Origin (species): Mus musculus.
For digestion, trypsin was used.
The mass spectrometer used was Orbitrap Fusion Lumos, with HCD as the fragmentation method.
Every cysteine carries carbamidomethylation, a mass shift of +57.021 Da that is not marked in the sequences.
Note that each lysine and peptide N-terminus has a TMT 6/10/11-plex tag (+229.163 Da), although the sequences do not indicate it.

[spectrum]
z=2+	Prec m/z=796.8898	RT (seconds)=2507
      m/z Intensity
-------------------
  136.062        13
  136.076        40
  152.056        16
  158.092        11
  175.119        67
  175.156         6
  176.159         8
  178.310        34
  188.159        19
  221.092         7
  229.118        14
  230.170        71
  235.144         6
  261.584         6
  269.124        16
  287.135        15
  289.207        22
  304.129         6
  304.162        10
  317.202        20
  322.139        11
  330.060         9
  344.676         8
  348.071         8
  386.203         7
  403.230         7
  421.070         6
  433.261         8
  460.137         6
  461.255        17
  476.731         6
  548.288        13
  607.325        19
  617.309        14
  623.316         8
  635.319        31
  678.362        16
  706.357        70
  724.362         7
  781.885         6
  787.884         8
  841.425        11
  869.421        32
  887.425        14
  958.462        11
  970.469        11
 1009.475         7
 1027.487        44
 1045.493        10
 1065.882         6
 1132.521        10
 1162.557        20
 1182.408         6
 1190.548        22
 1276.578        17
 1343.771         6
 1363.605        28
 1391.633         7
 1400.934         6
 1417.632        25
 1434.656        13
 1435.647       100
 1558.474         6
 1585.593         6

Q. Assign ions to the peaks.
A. y1 (175.119) | y2 (304.162) | y3 (403.230) | y5 (623.316) | y6 (724.362) | y7 (887.425) | y8 (958.462) | y9 (1045.493) | y10 (1132.521) | y12 (1276.578) | b1 (317.202) | b3 (461.255) | b4 (548.288) | b5 (635.319) | b6 (706.357) | b7 (869.421) | b8 (970.469) | b9 (1027.487) | b10 (1190.548) | y1-NH3 (158.092) | y2-NH3 (287.135) | y3-NH3 (386.203) | b5-H2O (617.309) | b9-H2O (1009.475) | a1 (289.207) | a3 (433.261) | a5 (607.325) | a6 (678.362) | a7 (841.425) | a10 (1162.557) | parent-H2O²⁺ (787.884) | int(GY) (221.092) | int(VE) (229.118) | int(SAY-H2O) (304.129) | int(SAY) (322.139) | immonium Y (136.076) | cleaved tag (230.170)

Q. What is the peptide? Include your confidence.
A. SGSSSAYTGYVER
Assignment confidence: secure
Lower-ranked matches: none found